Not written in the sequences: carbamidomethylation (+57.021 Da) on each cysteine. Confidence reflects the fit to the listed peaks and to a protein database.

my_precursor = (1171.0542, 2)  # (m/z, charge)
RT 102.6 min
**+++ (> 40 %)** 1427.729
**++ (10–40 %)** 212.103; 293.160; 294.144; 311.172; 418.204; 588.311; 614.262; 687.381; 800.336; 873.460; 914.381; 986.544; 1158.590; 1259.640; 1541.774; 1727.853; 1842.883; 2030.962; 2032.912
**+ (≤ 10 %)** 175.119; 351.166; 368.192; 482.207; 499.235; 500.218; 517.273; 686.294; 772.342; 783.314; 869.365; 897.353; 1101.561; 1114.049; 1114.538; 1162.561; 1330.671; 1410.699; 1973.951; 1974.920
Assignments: 175.119 y1, 418.204 y3, 517.273 y4, 588.311 y5, 687.381 y6, 873.460 y7, 986.544 y8, 1101.561 y9, 1158.590 y10, 1259.640 y11, 1330.671 y12, 1427.729 y13, 1541.774 y14, 1727.853 y15, 1842.883 y16, 212.103 b2, 311.172 b3, 368.192 b4, 499.235 b5, 614.262 b6, 800.336 b7, 914.381 b8, 1410.699 y13-NH3, 293.160 b3-H2O, 294.144 b3-NH3, 351.166 b4-NH3, 482.207 b5-NH3, 783.314 b7-NH3, 897.353 b8-NH3, 772.342 a7, 500.218 internal PVGMD, 686.294 internal PVGMDW
Peptide candidates:
- NPVGMDWNPATGDLWVAVNER (0.99)
PTMs: none; Formula: C103H153N29O32S; Precursor mass error: -0.8 ppm; Precursor neutral mass: 2340.094 Da; Order not fixed by the main ion series: N1-P2, N19-E20

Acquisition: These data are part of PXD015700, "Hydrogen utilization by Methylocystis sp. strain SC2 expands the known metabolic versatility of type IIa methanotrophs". Biological source: Methylocystis hydrogenophila. Sample conditions: strain: SC2; material: cells. The protein sample was treated with trypsin for digestion. Spectra were acquired on Q Exactive.